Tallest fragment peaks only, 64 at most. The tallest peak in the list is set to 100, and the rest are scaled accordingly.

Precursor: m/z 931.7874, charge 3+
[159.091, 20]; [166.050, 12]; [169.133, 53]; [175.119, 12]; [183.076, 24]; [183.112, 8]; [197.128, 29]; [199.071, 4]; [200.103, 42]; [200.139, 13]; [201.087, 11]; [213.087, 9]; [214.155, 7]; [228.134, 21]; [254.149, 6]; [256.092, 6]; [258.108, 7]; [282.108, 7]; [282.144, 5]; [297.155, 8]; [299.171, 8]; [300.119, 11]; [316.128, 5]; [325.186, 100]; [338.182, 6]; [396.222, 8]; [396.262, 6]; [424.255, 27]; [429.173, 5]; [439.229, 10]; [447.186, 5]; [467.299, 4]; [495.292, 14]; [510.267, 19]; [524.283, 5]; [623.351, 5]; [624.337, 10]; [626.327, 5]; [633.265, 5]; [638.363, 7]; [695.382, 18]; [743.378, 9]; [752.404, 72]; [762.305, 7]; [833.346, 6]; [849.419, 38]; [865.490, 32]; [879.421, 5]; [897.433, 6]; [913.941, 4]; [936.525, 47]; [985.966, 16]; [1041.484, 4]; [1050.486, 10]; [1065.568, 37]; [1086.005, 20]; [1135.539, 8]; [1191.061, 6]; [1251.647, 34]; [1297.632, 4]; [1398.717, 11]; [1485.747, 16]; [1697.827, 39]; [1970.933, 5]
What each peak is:
- y1 +R, 175.119
- y2 +Y, 338.182
- y3 +T, 439.229
- y4 +A, 510.267
- y5 +K, 638.363
- y6 +G, 695.382
- y7 +G, 752.404
- y8 +L, 865.490
- y9 +A, 936.525
- y10 +E, 1065.568
- y11 +W, 1251.647
- y11 2+, 626.327
- y12 +F, 1398.717
- y13 +S, 1485.747
- y13 2+, 743.378
- y15 +PD, 1697.827
- y15 2+, 849.419
- y16 2+ +E, 913.941
- y18 +GS, 1970.933
- y18 2+, 985.966
- y19 2+ +E, 1050.486
- y20 2+ +A, 1086.005
- y21 2+ +V, 1135.539
- y24 2+ +PVQ, 1297.632
- b2 +AQ, 200.103
- b3 +P, 297.155
- b4 +V, 396.222
- b5 +Q, 524.283
- b6 +V, 623.351
- y19-H2O 2+, 1041.484
- y22-NH3 2+, 1191.061
- b2-NH3, 183.076
- internal-PV-CO, 169.133
- internal-PV, 197.128
- internal-KA, 200.139
- internal-AE, 201.087
- internal-PD, 213.087
- internal-VQ, 228.134
- internal-AEG, 258.108
- internal-PDS-H2O, 282.108
- internal-QVA, 299.171
- internal-PDS, 300.119
- internal-WE, 316.128
- internal-QPV, 325.186
- internal-PVQV, 424.255
- internal-PDSF, 447.186
- internal-PVQVA, 495.292
- internal-PVQVAE, 624.337
- internal-PDSFW, 633.265
- internal-PDSFWE, 762.305
- imm. W, 159.091
Suggested sequence: AQPVQVAEGSEPDSFWEALGGKATYR
How sure: 99%
Modifications: none
Molecular formula: C124H185N33O41
Calculated mass: 2792.3406 Da
Precursor mass error: -0.1 ppm
Intensity explained: 92%
Backbone bonds with an ion: 22 of 25
From protein: Gelsolin (GSN, Q28372)
Location: 576-601
Observed mass: 2792.340 Da
Residues the ladder does not order: A1-Q2, G9-S10, P12-D13

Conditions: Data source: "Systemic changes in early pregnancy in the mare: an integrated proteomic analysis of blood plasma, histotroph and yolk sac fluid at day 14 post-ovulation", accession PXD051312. Organism(s): Equus caballus. The digest was prepared with trypsin. Acquired with HCD fragmentation.